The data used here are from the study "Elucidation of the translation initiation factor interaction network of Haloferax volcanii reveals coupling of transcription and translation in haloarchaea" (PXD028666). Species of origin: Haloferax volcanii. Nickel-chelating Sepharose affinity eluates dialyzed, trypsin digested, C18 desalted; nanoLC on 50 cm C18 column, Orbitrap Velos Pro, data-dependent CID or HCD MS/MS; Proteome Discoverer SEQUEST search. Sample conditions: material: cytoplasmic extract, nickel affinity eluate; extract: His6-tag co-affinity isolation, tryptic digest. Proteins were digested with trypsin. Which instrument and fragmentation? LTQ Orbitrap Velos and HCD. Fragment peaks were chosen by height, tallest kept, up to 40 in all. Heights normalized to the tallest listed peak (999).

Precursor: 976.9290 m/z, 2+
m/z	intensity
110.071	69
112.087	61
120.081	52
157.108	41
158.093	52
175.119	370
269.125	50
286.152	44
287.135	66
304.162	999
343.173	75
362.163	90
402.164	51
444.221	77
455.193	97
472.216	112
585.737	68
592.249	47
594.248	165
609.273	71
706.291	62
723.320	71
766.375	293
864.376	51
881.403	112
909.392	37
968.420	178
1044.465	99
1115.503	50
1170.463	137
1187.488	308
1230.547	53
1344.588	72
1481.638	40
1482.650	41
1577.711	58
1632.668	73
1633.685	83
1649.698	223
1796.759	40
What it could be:
* RGEEHNWYDLSFDER (firm)
Modified residues: none; Molecular formula: C85H117N25O29; Theoretical neutral mass: 1951.8449 Da; Precursor error: -0.7 ppm; Explained intensity: 93%; Cleavages seen: 10 of 14; Neutral mass: 1951.843 Da; Residues whose order the peaks leave open: G2-E3, L10-D13
Fragment annotation:
110.071	69	imm H
112.087	61	imm R-17
120.081	52	imm F
157.108	41	y1-18
158.093	52	y1-17
175.119	370	y1
269.125	50	unassigned
286.152	44	y2-18
287.135	66	y2-17
304.162	999	y2
343.173	75	b3
362.163	90	unassigned
402.164	51	y3-17
444.221	77	a4
455.193	97	unassigned
472.216	112	b4
585.737	68	b9-17^2+
592.249	47	b5-17
594.248	165	b9^2+
609.273	71	b5
706.291	62	b6-17
723.320	71	b6
766.375	293	y6
864.376	51	y7-17
881.403	112	y7
909.392	37	b7
968.420	178	parent-17^2+
1044.465	99	y8
1115.503	50	unassigned
1170.463	137	b9-17
1187.488	308	b9
1230.547	53	y9
1344.588	72	y10
1481.638	40	y11
1482.650	41	y11 isotope
1577.711	58	unassigned
1632.668	73	b13-17
1633.685	83	b13-17 isotope
1649.698	223	b13
1796.759	40	y14